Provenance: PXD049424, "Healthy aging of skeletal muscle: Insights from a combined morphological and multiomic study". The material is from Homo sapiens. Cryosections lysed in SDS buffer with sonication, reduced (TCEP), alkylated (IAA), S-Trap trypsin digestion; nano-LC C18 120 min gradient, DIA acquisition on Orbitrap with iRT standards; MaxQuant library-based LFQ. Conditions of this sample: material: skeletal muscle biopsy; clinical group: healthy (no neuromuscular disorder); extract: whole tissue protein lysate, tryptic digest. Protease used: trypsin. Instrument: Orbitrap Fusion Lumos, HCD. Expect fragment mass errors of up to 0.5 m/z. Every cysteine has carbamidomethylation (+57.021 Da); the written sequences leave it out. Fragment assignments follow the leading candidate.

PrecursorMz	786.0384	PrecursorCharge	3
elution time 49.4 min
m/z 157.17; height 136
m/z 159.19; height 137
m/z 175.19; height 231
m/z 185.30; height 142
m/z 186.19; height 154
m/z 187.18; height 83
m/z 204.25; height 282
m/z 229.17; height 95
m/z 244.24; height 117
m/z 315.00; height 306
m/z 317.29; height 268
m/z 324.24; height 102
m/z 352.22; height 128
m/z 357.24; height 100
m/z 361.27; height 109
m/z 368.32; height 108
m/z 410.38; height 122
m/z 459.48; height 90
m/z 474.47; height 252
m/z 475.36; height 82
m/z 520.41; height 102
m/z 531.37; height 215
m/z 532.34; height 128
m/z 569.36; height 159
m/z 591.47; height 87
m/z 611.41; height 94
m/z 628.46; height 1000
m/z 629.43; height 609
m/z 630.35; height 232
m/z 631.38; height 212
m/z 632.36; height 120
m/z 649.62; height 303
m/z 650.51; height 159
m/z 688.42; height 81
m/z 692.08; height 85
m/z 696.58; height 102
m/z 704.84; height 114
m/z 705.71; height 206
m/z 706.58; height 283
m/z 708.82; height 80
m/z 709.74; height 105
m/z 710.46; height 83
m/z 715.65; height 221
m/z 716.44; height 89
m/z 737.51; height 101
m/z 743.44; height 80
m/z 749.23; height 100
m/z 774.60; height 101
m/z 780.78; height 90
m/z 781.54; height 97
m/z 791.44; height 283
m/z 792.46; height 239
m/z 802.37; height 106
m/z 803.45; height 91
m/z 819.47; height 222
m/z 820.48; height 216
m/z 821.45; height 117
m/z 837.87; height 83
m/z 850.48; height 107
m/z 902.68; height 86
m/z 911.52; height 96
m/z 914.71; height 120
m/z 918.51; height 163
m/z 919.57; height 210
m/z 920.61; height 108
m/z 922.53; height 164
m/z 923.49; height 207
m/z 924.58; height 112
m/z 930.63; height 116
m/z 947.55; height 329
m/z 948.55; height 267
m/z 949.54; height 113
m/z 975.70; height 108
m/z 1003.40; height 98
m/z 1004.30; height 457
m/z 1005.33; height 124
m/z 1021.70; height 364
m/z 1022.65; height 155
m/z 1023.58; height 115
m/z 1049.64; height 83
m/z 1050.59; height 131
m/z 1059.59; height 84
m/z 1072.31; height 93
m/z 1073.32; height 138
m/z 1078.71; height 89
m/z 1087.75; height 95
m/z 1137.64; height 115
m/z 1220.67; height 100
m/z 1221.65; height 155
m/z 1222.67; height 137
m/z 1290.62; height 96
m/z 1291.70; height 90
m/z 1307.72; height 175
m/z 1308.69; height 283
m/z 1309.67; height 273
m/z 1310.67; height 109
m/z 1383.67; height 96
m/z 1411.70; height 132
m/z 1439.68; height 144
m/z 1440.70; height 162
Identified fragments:
- y1-H2O, 157.17
- y1, 175.19
- b2, 244.24
- y6^2+, 315.00
- b3, 357.24
- y3, 361.27
- b7^2+, 410.38
- y4, 474.47
- y4 M+1, 475.36
- b4, 520.41
- y5, 531.37
- b5, 591.47
- y6, 628.46
- b6-NH3, 688.42
- b14-H2O^2+, 708.82
- y7, 791.44
- b7, 819.47
- b8, 918.51
- y8, 922.53
- y9, 1023.58
- b9, 1049.64
- y12, 1220.67
- y13, 1307.72
Top candidate: KDLYANNVMSGGT(-h2o)TMYPGIADR
P(correct): 0.35
Also possible: KDLYANNVMSGGTT(-h2o)MYPGIADR (confidence 0.30); KDLYANNVMS(-h2o)GGTTMYPGIADR (confidence 0.20)